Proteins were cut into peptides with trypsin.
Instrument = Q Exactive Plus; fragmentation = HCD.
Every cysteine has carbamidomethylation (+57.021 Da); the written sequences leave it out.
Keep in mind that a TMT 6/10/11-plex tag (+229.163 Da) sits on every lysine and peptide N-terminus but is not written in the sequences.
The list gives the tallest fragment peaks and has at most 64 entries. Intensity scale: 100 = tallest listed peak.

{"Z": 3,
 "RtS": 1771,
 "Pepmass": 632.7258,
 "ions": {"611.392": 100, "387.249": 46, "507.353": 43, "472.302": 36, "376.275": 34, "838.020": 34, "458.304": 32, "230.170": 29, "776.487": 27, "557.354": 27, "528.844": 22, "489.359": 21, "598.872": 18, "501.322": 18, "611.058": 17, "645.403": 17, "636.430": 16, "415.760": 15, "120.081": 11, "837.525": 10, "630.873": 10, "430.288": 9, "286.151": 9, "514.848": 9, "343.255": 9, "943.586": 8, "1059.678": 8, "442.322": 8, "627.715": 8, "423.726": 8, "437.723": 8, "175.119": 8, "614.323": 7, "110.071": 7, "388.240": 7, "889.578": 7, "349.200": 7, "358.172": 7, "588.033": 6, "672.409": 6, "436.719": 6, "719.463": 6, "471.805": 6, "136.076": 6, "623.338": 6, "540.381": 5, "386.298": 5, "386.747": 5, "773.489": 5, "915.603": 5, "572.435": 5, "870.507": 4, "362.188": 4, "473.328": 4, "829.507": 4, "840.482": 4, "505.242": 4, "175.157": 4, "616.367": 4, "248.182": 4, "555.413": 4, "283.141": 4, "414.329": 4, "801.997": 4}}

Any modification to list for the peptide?
Yes, it is modified: oxidation on M8.

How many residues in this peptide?
A total of 11 residues.

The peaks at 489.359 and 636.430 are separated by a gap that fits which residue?
The interval measures 147.071 and matches phenylalanine (F), residue mass 147.068.

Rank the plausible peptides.
#1 KADGLLGM[Oxidation]FLK (prob. 99%)

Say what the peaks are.
y1 = 376.275; y2 = 489.359; y3 = 636.430; y5 = 840.482; b3 = 773.489; b3^2 = 387.249; b4^2 = 415.760; b5^2 = 472.302; b6^2 = 528.844; b7^2 = 557.354; b8^2 = 630.873; y4-CH4SO = 719.463; y5-CH4SO = 776.487; y8-CH4SO = 1059.678; prec-CH4SO^3 = 611.392; imm(F) = 120.081; cleaved tag = 230.170

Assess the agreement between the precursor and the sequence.
The calculated m/z is 632.7247, so the error is +1.7 ppm.

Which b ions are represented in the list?
b3, b4, b5, b6, b7 and b8.